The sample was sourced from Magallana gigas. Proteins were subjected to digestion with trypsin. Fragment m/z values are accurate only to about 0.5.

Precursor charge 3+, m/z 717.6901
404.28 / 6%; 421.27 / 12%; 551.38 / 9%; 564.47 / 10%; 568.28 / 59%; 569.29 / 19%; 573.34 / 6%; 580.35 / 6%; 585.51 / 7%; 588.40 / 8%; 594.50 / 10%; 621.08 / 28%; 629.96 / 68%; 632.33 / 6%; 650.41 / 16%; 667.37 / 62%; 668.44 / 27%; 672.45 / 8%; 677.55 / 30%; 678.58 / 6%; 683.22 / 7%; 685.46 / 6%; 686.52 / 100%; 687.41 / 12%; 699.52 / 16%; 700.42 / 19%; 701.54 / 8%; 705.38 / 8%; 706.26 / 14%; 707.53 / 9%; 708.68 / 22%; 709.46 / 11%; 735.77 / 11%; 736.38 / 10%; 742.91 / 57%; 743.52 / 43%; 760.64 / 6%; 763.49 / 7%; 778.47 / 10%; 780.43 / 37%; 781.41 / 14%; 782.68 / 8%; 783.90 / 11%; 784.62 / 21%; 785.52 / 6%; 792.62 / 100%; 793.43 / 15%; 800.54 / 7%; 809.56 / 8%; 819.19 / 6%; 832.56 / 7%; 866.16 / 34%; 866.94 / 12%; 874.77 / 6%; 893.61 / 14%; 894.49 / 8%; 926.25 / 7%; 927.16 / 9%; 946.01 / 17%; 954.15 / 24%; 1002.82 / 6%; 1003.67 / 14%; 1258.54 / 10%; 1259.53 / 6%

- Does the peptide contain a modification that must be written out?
  Yes - carbamidomethylation on C16.

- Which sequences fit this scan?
  MLNEDELRDAALLVFC[Carbamidomethyl]NK
ID confidence: 0.99

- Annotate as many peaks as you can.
  686.52 → b12^2
792.62 → b14^2
629.96 → b11^2
667.37 → y5
568.28 → y4
742.91 → b13^2
780.43 → y6
866.16 → b15^2
677.55 → b12-H2O^2
668.44 → y5+i
954.15 → y16^2
569.29 → y4+i
946.01 → b16^2
650.41 → y5-NH3
893.61 → y7
781.41 → y6+i
421.27 → y3
1258.54 → b11
594.50 → b10^2
894.49 → y7+i
832.56 → y14^2
763.49 → y6-NH3
404.28 → y3-NH3
1259.53 → b11+i

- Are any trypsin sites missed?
  Cleavage did not occur after R8; the total is 1.

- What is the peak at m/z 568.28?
  The signal at m/z 568.28 is annotated y4: the last 4 residues (FCNK), charge 1+.

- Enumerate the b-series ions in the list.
  b10, b11, b12, b13, b14, b15 and b16.

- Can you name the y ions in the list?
  y3, y4, y5, y6, y7, y14 and y16.